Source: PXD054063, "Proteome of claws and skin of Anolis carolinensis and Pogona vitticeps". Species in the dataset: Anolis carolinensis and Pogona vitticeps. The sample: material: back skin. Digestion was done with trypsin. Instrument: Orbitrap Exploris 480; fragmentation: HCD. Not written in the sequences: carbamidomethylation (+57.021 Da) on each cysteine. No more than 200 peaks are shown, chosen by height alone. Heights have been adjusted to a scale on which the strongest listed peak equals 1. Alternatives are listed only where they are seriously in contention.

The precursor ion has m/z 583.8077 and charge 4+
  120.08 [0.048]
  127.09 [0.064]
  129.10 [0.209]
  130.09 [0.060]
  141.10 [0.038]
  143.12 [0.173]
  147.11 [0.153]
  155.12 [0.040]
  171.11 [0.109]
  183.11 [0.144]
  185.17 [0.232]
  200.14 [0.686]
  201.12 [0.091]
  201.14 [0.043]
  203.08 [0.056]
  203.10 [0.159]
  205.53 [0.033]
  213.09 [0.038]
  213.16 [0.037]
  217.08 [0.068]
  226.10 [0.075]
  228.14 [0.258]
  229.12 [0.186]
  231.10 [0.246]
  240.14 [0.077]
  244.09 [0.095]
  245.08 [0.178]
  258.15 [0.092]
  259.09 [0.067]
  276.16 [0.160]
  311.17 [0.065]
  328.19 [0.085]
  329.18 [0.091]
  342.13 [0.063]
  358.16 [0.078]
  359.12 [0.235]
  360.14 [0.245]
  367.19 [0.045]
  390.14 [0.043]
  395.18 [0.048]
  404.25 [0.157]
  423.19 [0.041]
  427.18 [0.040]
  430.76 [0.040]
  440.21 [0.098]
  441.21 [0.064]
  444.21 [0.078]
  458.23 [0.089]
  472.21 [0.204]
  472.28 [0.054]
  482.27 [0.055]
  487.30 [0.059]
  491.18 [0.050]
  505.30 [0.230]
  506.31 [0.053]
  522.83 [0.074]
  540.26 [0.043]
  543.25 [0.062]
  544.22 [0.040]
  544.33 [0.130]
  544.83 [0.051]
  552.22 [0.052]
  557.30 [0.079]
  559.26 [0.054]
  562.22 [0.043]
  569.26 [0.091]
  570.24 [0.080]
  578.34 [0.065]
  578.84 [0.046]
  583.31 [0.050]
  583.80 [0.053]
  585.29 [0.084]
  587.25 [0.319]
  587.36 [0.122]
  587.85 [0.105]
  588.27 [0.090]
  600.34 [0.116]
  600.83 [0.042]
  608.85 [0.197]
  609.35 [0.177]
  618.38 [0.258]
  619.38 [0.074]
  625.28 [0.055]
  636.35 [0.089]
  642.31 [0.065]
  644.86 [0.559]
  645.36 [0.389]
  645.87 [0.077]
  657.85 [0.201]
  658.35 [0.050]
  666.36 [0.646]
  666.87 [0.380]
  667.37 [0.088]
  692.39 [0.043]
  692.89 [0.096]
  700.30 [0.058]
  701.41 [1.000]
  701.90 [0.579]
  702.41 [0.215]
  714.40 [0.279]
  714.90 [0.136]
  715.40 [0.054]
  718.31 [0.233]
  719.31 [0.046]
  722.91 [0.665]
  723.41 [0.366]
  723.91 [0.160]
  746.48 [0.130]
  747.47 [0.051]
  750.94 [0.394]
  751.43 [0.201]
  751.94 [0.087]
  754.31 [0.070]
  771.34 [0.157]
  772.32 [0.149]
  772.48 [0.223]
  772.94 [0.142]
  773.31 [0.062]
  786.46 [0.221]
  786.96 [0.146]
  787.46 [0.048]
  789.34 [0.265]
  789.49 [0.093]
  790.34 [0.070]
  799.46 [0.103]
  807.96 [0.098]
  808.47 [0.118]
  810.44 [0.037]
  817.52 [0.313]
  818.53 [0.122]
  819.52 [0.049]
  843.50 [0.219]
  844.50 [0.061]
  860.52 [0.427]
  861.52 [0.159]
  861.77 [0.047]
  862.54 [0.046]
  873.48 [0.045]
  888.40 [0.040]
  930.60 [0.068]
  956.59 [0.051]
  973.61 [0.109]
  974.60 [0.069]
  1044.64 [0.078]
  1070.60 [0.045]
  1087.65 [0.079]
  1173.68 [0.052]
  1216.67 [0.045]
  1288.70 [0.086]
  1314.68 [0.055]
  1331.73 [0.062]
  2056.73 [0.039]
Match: NLTEEMAVLDENIAK(+43.01)LTKEK (confidence 0.75)
Precursor neutral mass: 2331.202 Da
What each peak is:
- a2, 200.14
- y12++, 722.91
- y11++, 666.36
- y7, 860.52
- y11++ isotope, 666.87
- y12++ isotope, 723.41
- y12-NH3++, 714.40
- b7, 789.34
- y5, 618.38
- b2, 228.14
- internal TE, 231.10
- internal TEE, 360.14
- internal DEN, 359.12
- b6, 718.31
- internal VL-CO, 185.17
- y4, 505.30
- y7-NH3, 843.50
- y1-H2O, 129.10
- internal LDEN, 472.21
- y11-NH3++, 657.85
- y10++, 608.85
- internal LD, 229.12
- internal DE, 245.08
- y10++ isotope, 609.35
- internal AV-CO, 143.12
- y2, 276.16
- y12++ 2nd isotope, 723.91
- y7 isotope, 861.52
- internal TE-CO, 203.10
- y3, 404.25
- b7-H2O, 771.34
- y1, 147.11
- b7-NH3, 772.32
- y12-NH3++ isotope, 714.90
- y9++, 544.33
- y14++ isotope, 808.47
- y10-NH3++, 600.34
- y8, 973.61
- internal AV, 171.11
- y14-NH3++, 799.46
- y14++, 807.96
- b4-H2O, 440.21
- internal EN, 244.09
- y6, 789.49
- y2-H2O, 258.15
- b3, 329.18
- internal LD-CO, 201.12
- b5-H2O, 569.26
- b4, 458.23
- y11++ 2nd isotope, 667.37
- internal VLD, 328.19
- b5-NH3, 570.24
- y9, 1087.65
- internal LDE, 358.16
- b7 isotope, 790.34
- internal DE-CO, 217.08
- internal EE, 259.09
- b3-H2O, 311.17
- internal TEE-H2O, 342.13
- y11, 1331.73
- y1-NH3, 130.09
- b6-H2O, 700.30
- y12+++, 482.27
- y11-NH3, 1314.68
- internal LTKE, 472.28
- y12-NH3++ 2nd isotope, 715.40
- y4 isotope, 506.31
- y8-NH3, 956.59
- y9++ isotope, 544.83
- y11-NH3++ isotope, 658.35
- internal TEEM, 491.18
- b6 isotope, 719.31
- y15++, 873.48
- a2 isotope, 201.14
- internal EEM, 390.14
- y7++, 430.76
- b8, 888.40
- internal TE-H2O, 213.09
- internal VL, 213.16